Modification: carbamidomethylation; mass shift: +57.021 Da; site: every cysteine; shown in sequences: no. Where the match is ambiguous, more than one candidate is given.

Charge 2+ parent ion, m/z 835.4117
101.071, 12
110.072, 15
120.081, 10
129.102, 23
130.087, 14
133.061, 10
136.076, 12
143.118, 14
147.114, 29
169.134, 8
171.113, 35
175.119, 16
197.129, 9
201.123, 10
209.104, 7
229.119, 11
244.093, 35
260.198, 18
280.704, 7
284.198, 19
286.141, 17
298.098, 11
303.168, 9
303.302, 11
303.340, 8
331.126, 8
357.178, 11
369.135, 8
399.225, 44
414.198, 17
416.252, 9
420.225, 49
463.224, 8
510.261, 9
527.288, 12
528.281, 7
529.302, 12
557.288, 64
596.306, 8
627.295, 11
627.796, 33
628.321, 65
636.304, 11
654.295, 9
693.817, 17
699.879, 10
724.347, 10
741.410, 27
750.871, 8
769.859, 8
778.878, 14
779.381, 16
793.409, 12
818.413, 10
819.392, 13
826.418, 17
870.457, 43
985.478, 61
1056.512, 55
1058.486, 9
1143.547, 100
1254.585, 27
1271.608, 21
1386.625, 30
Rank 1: LGLDQSADEIAHCLK, 99%
PTMs: only the fixed ones
Error: -3.2 ppm
Bond coverage: 14 of 14
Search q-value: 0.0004
Precursor neutral mass: 1668.809 Da
Termini: one end was not made by the enzyme
Ion assignments: [(147.11, "y1"), (260.20, "y2"), (420.23, "y3"), (557.29, "y4"), (628.32, "y5"), (741.41, "y6"), (870.46, "y7"), (985.48, "y8"), (1056.51, "y9"), (1143.55, "y10"), (1271.61, "y11"), (636.30, "y11^2"), (1386.63, "y12"), (693.82, "y12^2"), (778.88, "y14^2"), (171.11, "b2"), (284.20, "b3"), (399.23, "b4"), (527.29, "b5"), (129.10, "y1-H2O"), (130.09, "y1-NH3"), (1254.59, "y11-NH3"), (627.30, "y11-H2O^2"), (627.80, "y11-NH3^2"), (769.86, "y14-H2O^2"), (510.26, "b5-NH3"), (596.31, "b6-H2O"), (143.12, "a2"), (826.42, "precursor-H2O^2"), (201.12, "int. LD-CO"), (209.10, "int. AH"), (229.12, "int. LD"), (244.09, "int. DQ"), (286.14, "int. GLD"), (298.10, "int. HC"), (331.13, "int. DQS"), (357.18, "int. LDQ"), (369.14, "int. AHC"), (414.20, "int. GLDQ"), (101.07, "Q immonium"), (110.07, "H immonium"), (779.38, "y14^2 M+1")]

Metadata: The protein sample was treated with trypsin for digestion. Fragmentation mode: HCD.